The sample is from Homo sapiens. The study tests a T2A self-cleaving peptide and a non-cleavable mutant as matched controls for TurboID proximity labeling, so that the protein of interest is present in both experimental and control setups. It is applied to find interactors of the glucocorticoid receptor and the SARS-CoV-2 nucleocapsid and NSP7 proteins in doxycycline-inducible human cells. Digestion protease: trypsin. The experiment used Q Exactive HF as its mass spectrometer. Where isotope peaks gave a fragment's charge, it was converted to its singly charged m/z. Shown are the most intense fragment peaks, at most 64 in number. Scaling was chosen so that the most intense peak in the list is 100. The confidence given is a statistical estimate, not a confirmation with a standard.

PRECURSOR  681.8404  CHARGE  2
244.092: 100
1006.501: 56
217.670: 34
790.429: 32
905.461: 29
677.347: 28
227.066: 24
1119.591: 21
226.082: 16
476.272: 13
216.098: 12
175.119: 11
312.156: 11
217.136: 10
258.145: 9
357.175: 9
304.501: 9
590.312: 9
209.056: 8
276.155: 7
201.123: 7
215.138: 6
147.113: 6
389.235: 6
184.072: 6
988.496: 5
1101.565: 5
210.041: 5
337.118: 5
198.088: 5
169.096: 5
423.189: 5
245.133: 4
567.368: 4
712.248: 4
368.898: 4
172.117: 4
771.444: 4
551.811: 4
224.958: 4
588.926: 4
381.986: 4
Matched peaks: {"147.11": "y1", "201.12": "internal-LS", "215.14": "internal-LT", "216.10": "a2", "226.08": "b2-H2O", "227.07": "b2-NH3", "244.09": "b2", "258.15": "y2-H2O", "276.16": "y2", "357.18": "b3", "389.24": "y3", "476.27": "y4", "590.31": "y5", "677.35": "y6", "790.43": "y7", "905.46": "y8", "988.50": "y9-H2O", "1006.50": "y9", "1101.57": "y10-H2O", "1119.59": "y10"}
Proposed sequence: DQLTDLSNSLEK (almost certain)
Elemental formula: C56H95N15O24
Intensity explained: 72%
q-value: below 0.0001
Organism: Homo sapiens
Neutral mass: 1361.666 Da
Order not shown by the fragments: D1-Q2